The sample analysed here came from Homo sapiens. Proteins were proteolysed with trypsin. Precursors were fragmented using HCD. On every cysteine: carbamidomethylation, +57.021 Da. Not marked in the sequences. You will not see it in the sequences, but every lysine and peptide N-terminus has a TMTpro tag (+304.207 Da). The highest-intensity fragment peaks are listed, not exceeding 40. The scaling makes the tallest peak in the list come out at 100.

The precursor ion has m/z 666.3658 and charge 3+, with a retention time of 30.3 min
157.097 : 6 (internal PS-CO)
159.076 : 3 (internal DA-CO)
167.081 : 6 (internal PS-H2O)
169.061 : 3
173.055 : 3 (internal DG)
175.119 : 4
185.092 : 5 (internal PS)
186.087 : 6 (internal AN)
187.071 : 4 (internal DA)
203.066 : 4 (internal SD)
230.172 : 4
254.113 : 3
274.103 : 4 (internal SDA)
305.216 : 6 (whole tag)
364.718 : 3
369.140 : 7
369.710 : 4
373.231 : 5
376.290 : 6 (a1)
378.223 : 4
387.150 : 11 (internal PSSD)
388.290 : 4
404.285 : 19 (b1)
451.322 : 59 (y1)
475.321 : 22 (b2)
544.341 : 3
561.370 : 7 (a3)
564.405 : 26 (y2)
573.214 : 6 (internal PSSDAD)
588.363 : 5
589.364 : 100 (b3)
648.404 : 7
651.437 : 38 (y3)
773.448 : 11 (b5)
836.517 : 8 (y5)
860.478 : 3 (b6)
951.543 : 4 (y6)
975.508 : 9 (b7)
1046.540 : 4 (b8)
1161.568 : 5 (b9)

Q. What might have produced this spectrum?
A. VANPSSDADGQSLK (firm)